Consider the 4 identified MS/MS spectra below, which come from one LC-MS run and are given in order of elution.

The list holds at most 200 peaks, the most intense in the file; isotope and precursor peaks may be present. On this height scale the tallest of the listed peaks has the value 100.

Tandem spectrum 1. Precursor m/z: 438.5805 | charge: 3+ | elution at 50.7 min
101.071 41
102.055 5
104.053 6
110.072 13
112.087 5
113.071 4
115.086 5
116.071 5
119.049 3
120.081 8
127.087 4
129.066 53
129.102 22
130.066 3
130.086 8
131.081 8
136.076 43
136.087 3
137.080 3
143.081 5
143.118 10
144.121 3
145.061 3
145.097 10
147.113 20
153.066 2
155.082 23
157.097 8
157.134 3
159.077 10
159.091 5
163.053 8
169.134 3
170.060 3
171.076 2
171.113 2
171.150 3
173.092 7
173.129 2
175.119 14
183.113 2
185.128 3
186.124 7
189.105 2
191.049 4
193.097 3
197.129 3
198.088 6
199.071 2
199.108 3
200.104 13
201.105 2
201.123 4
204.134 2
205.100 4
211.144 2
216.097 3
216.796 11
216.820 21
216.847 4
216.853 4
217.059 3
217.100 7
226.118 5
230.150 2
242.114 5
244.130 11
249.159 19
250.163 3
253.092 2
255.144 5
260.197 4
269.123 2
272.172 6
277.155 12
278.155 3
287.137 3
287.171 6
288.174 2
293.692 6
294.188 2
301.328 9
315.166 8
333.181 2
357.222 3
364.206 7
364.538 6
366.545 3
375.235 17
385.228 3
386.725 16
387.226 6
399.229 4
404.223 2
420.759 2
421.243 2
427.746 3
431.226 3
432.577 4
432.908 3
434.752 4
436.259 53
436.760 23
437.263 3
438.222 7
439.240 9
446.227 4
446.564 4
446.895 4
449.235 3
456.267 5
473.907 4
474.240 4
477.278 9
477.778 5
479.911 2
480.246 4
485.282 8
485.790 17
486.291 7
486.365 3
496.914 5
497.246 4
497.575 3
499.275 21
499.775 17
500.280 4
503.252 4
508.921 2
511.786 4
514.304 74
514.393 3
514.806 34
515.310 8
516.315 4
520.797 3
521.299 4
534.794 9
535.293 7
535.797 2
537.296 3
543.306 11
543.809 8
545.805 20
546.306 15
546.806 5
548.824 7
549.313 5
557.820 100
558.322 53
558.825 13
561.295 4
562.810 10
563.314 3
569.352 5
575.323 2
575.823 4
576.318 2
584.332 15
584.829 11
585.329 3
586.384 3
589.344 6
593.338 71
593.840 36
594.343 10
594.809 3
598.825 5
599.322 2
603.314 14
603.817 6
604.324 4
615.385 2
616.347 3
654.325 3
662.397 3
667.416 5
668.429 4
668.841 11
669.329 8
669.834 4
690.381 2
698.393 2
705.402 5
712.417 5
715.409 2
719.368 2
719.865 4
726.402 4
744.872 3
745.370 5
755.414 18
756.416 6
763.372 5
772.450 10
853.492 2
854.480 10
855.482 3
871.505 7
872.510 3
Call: GAASGVVGELARAR
Match confidence: 99%
Close rivals: none in contention
Modifications: none
Matched intensity: 53%
Bond coverage: 9 of 13
Source protein: Syntaxin-binding protein 5 (Stxbp5, Q8K400)
Observed mass: 1312.720 Da
Fragment assignments:
m/z 557.820: y_11++
m/z 514.304: y_10++
m/z 593.338: y_12++
m/z 558.322: y_11++ M+1
m/z 129.066: b_2
m/z 436.259: y_8++
m/z 101.071: a_2
m/z 593.840: y_12++ M+1
m/z 514.806: y_10++ M+1
m/z 436.760: y_8++ M+1
m/z 129.102: GV-CO internal
m/z 755.414: y_7-NH3
m/z 485.790: y_9++
m/z 386.725: y_7++
m/z 584.332: y_12-H2O++
m/z 175.119: y_1
m/z 200.104: b_3
m/z 558.825: y_11++ M+2
m/z 584.829: y_12-H2O++ M+1
m/z 244.130: SGV internal
m/z 594.343: y_12++ M+2
m/z 854.480: y_8-NH3
m/z 159.077: AS internal
m/z 534.794: b_12++
m/z 477.278: y_9-NH3++
m/z 157.097: GV internal
m/z 515.310: y_10++ M+2
m/z 131.081: AS-CO internal
m/z 315.166: ASGV internal
m/z 871.505: y_8
m/z 486.291: y_9++ M+1
m/z 535.293: b_12++ M+1
m/z 387.226: y_7++ M+1
m/z 293.692: y_5++
m/z 198.088: ASG-H2O internal
m/z 756.416: y_7-NH3 M+1
m/z 456.267: y_4-NH3
m/z 226.118: SGV-H2O internal
m/z 569.352: y_5-NH3
m/z 112.087: imm. R-NH3
m/z 102.055: imm. E
m/z 143.081: AA internal
m/z 115.086: AA-CO internal
m/z 477.778: y_9-NH3++ M+1
m/z 432.577: p-H2O+++
m/z 157.134: LA-CO internal
m/z 287.137: b_4
m/z 855.482: y_8-NH3 M+1
m/z 437.263: y_8++ M+2
m/z 585.329: y_12-H2O++ M+2
m/z 432.908: p-H2O+++ M+1
m/z 427.746: y_8-NH3++
m/z 145.061: SG internal
m/z 216.097: ASG internal
m/z 586.384: y_5
m/z 185.128: LA internal
m/z 385.228: y_3-NH3
m/z 872.510: y_8 M+1
m/z 698.393: y_6-NH3
m/z 535.797: b_12++ M+2
m/z 201.105: b_3 M+1
m/z 269.123: b_4-H2O

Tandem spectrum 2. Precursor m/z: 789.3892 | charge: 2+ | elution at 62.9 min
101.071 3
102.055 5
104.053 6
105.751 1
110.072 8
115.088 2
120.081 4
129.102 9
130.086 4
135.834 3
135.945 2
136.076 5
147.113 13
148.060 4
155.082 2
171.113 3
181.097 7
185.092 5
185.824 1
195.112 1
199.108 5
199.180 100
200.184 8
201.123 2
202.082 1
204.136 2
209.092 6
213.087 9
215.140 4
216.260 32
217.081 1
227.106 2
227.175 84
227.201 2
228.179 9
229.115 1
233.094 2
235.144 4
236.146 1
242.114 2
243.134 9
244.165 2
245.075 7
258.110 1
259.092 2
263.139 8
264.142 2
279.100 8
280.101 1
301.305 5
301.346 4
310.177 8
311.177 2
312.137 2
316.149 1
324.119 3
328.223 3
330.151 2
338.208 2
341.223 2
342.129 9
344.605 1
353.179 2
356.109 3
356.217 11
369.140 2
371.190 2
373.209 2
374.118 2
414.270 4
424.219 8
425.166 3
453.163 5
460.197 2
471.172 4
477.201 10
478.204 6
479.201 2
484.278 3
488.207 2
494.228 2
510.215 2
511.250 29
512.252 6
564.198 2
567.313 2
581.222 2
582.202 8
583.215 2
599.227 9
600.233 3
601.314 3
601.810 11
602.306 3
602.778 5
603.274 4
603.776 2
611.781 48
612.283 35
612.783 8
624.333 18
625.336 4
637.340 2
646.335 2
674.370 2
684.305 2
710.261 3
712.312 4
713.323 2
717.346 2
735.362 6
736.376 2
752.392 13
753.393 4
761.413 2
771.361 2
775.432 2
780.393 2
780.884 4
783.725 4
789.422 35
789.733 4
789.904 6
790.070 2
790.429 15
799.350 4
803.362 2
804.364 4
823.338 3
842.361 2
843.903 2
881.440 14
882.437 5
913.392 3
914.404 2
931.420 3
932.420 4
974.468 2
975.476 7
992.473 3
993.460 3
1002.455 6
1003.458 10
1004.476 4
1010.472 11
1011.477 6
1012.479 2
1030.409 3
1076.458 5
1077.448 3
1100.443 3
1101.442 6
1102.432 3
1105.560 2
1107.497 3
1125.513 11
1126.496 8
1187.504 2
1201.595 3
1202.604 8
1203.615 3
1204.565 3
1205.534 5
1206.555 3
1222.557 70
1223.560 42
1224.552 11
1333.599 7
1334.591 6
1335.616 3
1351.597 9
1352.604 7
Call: LLEPDEEQLSNYK
Match confidence: 99%
Close rivals: none in contention
Modifications: none
Matched intensity: 63%
Bond coverage: 11 of 12
Source protein: Junctophilin-3 (Jph3, Q9ET77)
Observed mass: 1576.764 Da
Fragment assignments:
m/z 199.180: a_2
m/z 227.175: b_2
m/z 1222.557: y_10
m/z 611.781: y_10++
m/z 1223.560: y_10 M+1
m/z 612.283: y_10++ M+1
m/z 511.250: y_4
m/z 624.333: y_5
m/z 881.440: y_7
m/z 752.392: y_6
m/z 147.113: y_1
m/z 356.217: b_3
m/z 1125.513: y_9
m/z 1010.472: y_8
m/z 1351.597: y_11
m/z 599.227: PDEEQ internal
m/z 213.087: PD internal
m/z 243.134: LE internal
m/z 228.179: b_2 M+1
m/z 342.129: EPD internal
m/z 129.102: y_1-H2O
m/z 200.184: a_2 M+1
m/z 424.219: y_3
m/z 310.177: y_2
m/z 612.783: y_10++ M+2
m/z 245.075: DE internal
m/z 1333.599: y_11-H2O
m/z 1352.604: y_11 M+1
m/z 735.362: y_6-NH3
m/z 1011.477: y_8 M+1
m/z 512.252: y_4 M+1
m/z 1334.591: y_11-H2O M+1
m/z 136.076: imm. Y
m/z 1205.534: y_10-NH3
m/z 602.778: y_10-H2O++
m/z 882.437: y_7 M+1
m/z 185.092: PD-CO internal
m/z 102.055: imm. E
m/z 753.393: y_6 M+1
m/z 712.312: PDEEQL internal
m/z 625.336: y_5 M+1
m/z 130.086: y_1-NH3
m/z 471.172: EPDE internal
m/z 215.140: LE-CO internal
m/z 603.274: y_10-H2O++ M+1
m/z 992.473: y_8-H2O
m/z 101.071: imm. Q
m/z 993.460: y_8-NH3
m/z 324.119: EPD-H2O internal
m/z 356.109: DEE-H2O internal
m/z 600.233: PDEEQ internal M+1
m/z 328.223: a_3
m/z 1107.497: y_9-H2O
m/z 374.118: DEE internal
m/z 494.228: y_4-NH3
m/z 371.190: EQL internal
m/z 201.123: LS internal
m/z 353.179: EQL-H2O internal
m/z 1012.479: y_8 M+2
m/z 338.208: b_3-H2O
m/z 259.092: EE internal
m/z 603.776: y_10-H2O++ M+2
m/z 217.081: DE-CO internal
m/z 258.110: EQ internal
m/z 202.082: SN internal

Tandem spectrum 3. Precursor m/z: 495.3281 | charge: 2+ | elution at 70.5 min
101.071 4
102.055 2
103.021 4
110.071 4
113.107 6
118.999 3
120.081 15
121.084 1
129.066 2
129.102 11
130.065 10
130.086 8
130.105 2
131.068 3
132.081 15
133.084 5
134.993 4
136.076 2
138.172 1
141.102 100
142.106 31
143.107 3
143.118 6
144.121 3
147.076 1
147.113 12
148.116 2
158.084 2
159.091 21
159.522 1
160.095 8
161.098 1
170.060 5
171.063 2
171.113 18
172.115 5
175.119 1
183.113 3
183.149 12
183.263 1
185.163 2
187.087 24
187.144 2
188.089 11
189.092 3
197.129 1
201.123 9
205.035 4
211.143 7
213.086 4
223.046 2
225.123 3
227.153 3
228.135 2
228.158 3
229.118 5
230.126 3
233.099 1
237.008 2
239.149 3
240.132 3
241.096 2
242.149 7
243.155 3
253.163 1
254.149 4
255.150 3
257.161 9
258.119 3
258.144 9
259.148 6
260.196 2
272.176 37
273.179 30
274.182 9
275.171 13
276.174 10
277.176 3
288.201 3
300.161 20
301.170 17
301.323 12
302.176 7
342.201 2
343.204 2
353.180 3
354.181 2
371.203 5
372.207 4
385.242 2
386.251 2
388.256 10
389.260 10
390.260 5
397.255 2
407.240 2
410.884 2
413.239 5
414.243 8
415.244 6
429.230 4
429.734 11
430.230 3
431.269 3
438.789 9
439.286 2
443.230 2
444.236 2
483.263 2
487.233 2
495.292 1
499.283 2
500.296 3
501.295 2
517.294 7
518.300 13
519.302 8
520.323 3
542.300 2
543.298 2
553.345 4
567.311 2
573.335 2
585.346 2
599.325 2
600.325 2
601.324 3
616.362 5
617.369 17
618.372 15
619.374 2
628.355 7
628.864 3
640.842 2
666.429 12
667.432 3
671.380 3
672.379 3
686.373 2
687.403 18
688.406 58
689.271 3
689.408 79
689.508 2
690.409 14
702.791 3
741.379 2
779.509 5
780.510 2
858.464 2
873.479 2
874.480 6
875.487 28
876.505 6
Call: IPILGVHLK
Match confidence: 90%
Close rivals: none in contention
Modifications: none
Matched intensity: 9%
Bond coverage: 7 of 8
Observed mass: 988.642 Da
Fragment assignments:
m/z 147.113: y_1
m/z 666.429: y_6
m/z 183.149: a_2
m/z 129.102: y_1-H2O
m/z 438.789: y_8++
m/z 130.086: y_1-NH3
m/z 211.143: b_2
m/z 779.509: y_7
m/z 553.345: y_5
m/z 110.071: imm. H
m/z 667.432: y_6 M+1
m/z 439.286: y_8++ M+1
m/z 397.255: y_3
m/z 148.116: y_1 M+1
m/z 130.105: y_1-H2O M+1
m/z 780.510: y_7 M+1
m/z 260.196: y_2
Likely interfering peptide: LWAVELQK [z=2] - y_2 275.171, y_3 388.256, y_4 517.294, y_5 616.362, y_6 687.403, y_7 873.479

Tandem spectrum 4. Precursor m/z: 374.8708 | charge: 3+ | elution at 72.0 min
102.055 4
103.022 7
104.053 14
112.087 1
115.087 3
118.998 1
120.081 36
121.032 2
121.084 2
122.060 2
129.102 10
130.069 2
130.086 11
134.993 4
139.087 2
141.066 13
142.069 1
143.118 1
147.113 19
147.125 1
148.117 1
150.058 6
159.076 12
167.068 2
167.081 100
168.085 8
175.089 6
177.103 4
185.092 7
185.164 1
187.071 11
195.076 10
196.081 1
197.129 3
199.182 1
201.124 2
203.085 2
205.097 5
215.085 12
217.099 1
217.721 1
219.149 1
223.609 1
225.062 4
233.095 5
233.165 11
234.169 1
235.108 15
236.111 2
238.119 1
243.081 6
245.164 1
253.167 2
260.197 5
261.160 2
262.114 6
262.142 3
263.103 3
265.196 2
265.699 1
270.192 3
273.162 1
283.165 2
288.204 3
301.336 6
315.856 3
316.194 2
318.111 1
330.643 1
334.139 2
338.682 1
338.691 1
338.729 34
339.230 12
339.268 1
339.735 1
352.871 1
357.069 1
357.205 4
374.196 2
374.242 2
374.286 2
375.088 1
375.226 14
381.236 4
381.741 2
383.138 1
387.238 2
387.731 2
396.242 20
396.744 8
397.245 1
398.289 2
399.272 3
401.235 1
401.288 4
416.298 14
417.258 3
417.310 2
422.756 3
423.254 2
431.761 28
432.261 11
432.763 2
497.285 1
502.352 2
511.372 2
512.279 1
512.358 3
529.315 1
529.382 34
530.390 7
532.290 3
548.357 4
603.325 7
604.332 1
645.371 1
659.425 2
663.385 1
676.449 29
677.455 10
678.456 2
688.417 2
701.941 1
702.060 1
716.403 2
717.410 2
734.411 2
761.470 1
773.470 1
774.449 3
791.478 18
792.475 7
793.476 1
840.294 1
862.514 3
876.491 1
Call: EMADFLRIK
Match confidence: 99%
Close rivals: none in contention
Modifications: none
Matched intensity: 60%
Bond coverage: 8 of 8
Source protein: bMERB domain-containing protein 1 (Bmerb1, Q8R1Y2)
Observed mass: 1121.591 Da
Fragment assignments:
m/z 120.081: imm. F
m/z 338.729: y_5++
m/z 529.382: y_4
m/z 676.449: y_5
m/z 431.761: y_7++
m/z 396.242: y_6++
m/z 147.113: y_1
m/z 791.478: y_6
m/z 235.108: DF-CO internal
m/z 416.298: y_3
m/z 104.053: imm. M
m/z 339.230: y_5++ M+1
m/z 159.076: AD-CO internal
m/z 187.071: AD internal
m/z 130.086: y_1-NH3
m/z 233.165: FL-CO internal
m/z 432.261: y_7++ M+1
m/z 677.455: y_5 M+1
m/z 129.102: y_1-H2O
m/z 396.744: y_6++ M+1
m/z 792.475: y_6 M+1
m/z 530.390: y_4 M+1
m/z 243.081: b_2-H2O
m/z 175.089: MA-CO internal
m/z 260.197: y_2
m/z 233.095: a_2
m/z 102.055: a_1
m/z 532.290: DFLR internal
m/z 399.272: y_3-NH3
m/z 422.756: y_7-H2O++
m/z 417.258: FLR internal
m/z 862.514: y_7
m/z 263.103: DF internal
m/z 774.449: y_6-NH3
m/z 512.358: y_4-NH3
m/z 270.192: LR internal
m/z 659.425: y_5-NH3
m/z 432.763: y_7++ M+2
m/z 261.160: FL internal
m/z 265.196: y_4++
m/z 387.238: y_6-H2O++
m/z 334.139: ADF internal
m/z 236.111: DF-CO internal M+1
m/z 121.084: imm. F M+1
m/z 387.731: y_6-NH3++
m/z 423.254: y_7-H2O++ M+1
m/z 203.085: MA internal
m/z 678.456: y_5 M+2
m/z 398.289: y_3-H2O
m/z 511.372: y_4-H2O
m/z 497.285: y_8++
m/z 339.735: y_5++ M+2
m/z 148.117: y_1 M+1
m/z 773.470: y_6-H2O
m/z 397.245: y_6++ M+2
m/z 793.476: y_6 M+2
m/z 318.111: MAD internal
m/z 234.169: FL-CO internal M+1
m/z 112.087: imm. R-NH3
m/z 265.699: y_4++ M+1

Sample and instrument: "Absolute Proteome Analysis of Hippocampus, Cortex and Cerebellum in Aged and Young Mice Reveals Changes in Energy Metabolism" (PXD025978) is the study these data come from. Material from Mus musculus was analysed. Sample conditions: strain: C57BL/10J; extract: SDS lysate, MED FASP LysC and trypsin digest. The digest was prepared with trypsin. Which instrument and fragmentation? Q Exactive HF and HCD.